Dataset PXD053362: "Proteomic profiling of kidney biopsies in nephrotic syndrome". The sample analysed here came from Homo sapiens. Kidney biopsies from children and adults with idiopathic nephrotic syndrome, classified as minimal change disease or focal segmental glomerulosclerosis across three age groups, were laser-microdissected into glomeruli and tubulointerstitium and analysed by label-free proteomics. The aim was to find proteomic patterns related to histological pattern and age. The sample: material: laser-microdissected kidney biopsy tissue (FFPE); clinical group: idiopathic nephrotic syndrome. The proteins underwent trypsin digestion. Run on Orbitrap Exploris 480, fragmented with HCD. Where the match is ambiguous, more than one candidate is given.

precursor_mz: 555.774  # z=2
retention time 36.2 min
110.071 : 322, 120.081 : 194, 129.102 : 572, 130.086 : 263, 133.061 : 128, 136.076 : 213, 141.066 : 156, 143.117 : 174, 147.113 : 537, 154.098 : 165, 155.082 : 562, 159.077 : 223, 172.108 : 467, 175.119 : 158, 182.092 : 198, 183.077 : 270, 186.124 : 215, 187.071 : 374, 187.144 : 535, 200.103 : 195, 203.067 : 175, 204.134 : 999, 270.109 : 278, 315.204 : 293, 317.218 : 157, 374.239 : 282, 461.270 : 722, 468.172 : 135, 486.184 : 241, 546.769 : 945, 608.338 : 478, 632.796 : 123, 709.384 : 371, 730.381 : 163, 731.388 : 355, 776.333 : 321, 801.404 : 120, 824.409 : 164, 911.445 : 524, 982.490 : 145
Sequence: QASDTFSGIGK
Assignment confidence: very strong, 99%
Runners-up: -
Explained intensity: 68% | Backbone bonds with an ion: 10 of 10 | Neutral mass: 1109.533 Da | Stretches of unproven order: none
Fragment ions:
- 147.113: y1
- 204.134: y2
- 317.218: y3
- 374.239: y4
- 461.270: y5
- 608.338: y6
- 709.384: y7
- 824.409: y8
- 911.445: y9
- 982.490: y10
- 200.103: b2
- 129.102: y1-H2O
- 130.086: y1-NH3
- 186.124: y2-H2O
- 182.092: b2-H2O
- 183.077: b2-NH3
- 270.109: b3-NH3
- 486.184: b5-NH3
- 172.108: a2
- 546.769: precursor-H2O^2
- 141.066: int AS-H2O
- 159.077: int AS
- 203.067: int SD
- 120.081: immonium F